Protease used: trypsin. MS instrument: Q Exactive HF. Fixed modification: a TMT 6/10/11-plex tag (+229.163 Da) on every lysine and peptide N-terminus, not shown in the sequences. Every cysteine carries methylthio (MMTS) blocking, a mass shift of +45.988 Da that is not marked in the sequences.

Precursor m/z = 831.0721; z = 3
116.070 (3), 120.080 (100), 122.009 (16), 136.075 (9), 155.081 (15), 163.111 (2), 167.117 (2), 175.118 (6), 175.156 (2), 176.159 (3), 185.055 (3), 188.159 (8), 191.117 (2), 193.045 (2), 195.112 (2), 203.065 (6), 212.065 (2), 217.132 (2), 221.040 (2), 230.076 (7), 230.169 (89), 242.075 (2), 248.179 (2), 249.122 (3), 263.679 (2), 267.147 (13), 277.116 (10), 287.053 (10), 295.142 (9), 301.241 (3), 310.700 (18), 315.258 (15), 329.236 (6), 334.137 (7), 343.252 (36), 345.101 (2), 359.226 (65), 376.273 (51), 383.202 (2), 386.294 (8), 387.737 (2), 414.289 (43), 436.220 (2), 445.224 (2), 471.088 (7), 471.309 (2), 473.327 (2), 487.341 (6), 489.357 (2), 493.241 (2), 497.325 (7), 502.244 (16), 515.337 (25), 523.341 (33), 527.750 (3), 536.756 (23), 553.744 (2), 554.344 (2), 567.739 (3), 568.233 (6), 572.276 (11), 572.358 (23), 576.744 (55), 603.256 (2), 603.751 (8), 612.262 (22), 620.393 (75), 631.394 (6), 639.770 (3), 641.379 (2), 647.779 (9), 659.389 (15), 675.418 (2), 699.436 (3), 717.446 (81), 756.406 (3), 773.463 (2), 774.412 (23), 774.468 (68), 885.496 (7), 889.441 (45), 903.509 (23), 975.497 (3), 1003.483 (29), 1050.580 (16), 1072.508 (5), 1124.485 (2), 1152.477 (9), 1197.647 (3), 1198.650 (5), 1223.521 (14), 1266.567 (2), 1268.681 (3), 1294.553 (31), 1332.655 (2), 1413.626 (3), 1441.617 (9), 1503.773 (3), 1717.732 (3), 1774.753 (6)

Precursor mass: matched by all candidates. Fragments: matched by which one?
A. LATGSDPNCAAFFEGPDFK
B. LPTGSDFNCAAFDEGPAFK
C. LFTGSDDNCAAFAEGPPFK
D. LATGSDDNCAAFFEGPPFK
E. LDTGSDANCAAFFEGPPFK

Candidate D, LATGSDDNCAAFFEGPPFK.

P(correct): 0.99
Peak identities: 120.080: Imm-F; 155.081: internal-GP; 167.117: internal-PP-CO; 185.055: internal-SD-H2O; 193.045: internal-CA-CO; 195.112: internal-PP; 203.065: internal-SD; 221.040: internal-CA; 230.076: internal-DN; 230.169: cleaved tag; 249.122: internal-FE-CO; 267.147: internal-FF-CO; 277.116: internal-FE; 295.142: internal-FF; 310.700: y3++; 315.258: a1; 334.137: internal-FEG; 343.252: b1; 345.101: internal-DDN; 359.226: y4++; 376.273: y1; 386.294: a2; 387.737: y5++; 414.289: b2; 487.341: a3; 497.325: b3-H2O; 515.337: b3; 523.341: y2; 554.344: b4-H2O; 572.358: b4; 620.393: y3; 631.394: a5; 641.379: b5-H2O; 659.389: b5; 699.436: y4-H2O; 717.446: y4; 756.406: b6-H2O; 774.412: b6; 774.468: y5; 885.496: y6-H2O; 889.441: b7; 903.509: y6; 1003.483: b8; 1050.580: y7; 1124.485: a9; 1152.477: b9; 1197.647: y8; 1223.521: b10; 1268.681: y9; 1294.553: b11; 1413.626: a12; 1441.617: b12; 1717.732: b14; 1774.753: b15